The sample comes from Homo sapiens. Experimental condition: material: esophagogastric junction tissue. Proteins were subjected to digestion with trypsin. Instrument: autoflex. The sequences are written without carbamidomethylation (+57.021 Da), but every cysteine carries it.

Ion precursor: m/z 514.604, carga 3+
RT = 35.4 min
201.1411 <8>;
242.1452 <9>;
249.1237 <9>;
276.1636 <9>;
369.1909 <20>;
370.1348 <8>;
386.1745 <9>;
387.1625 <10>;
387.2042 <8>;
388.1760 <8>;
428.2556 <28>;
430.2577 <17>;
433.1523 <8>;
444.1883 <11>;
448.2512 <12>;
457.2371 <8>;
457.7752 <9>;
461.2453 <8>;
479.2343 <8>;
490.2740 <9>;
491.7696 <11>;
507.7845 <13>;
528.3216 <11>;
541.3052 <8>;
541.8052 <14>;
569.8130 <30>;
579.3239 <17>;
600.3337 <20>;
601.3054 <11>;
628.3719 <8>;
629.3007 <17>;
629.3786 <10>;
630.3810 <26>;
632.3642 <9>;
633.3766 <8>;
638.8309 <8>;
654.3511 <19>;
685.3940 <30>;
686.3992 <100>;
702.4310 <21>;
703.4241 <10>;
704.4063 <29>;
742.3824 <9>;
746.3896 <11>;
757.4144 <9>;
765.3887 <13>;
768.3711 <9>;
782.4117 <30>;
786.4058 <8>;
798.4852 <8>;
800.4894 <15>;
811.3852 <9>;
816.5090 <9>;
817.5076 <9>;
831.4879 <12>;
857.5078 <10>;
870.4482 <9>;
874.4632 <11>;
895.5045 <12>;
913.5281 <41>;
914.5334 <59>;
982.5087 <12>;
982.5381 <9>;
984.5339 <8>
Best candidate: QQFGVSLQHLQEK (confident)
PTMs: none | Chemical formula: C68H108N20O21 | Explained intensity: 21% | Bonds covered: 6 of 12 | Taxon: Homo sapiens | Observed mass: 1540.790 Da | Specificity: one end was not made by the enzyme | Residues whose order the peaks leave open: Q1-G4, H9-L10, Q11-K13
Labelled peaks:
387.1625 b3-NH3
444.1883 b4-NH3
448.2512 y7^2
491.7696 y8^2
541.3052 y9^2
569.8130 b10^2
629.3007 b6-H2O
654.3511 y5
742.3824 b7-H2O
765.3887 y6-NH3
782.4117 y6
870.4482 b8-H2O
895.5045 y7
982.5381 y8